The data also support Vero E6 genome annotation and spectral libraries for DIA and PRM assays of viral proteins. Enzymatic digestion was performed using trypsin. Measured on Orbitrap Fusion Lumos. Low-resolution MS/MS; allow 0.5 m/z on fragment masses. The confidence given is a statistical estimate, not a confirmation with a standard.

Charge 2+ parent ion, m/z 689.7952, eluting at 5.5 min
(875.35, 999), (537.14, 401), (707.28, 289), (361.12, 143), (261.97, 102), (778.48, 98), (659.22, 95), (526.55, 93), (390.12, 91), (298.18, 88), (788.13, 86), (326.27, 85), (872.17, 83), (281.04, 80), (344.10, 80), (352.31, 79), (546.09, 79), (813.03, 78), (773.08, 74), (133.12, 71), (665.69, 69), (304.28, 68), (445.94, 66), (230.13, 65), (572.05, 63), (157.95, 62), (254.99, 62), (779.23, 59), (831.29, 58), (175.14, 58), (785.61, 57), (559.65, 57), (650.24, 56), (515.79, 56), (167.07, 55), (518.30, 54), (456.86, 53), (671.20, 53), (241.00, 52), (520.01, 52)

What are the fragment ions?
875.35 [y8]; 537.14 [y4]; 707.28 [y6]; 778.48 [y7]; 390.12 [y7(2+)]; 344.10 [b5]; 157.95 [y1-NH3]; 175.14 [y1]; 650.24 [y5]; 518.30 [y9(2+)]

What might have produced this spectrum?
GGGGDC[Carbamidomethyl]PAGLTTC[Carbamidomethyl]R
Est. probability: 0.99

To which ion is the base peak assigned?
The ion y8 accounts for m/z 875.35: the last 8 residues (PAGLTTCR), charge 1+.

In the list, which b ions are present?
b5.

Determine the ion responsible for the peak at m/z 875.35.
The peak at m/z 875.35 comes from y8, that is, the last 8 residues (PAGLTTCR), charge 1+.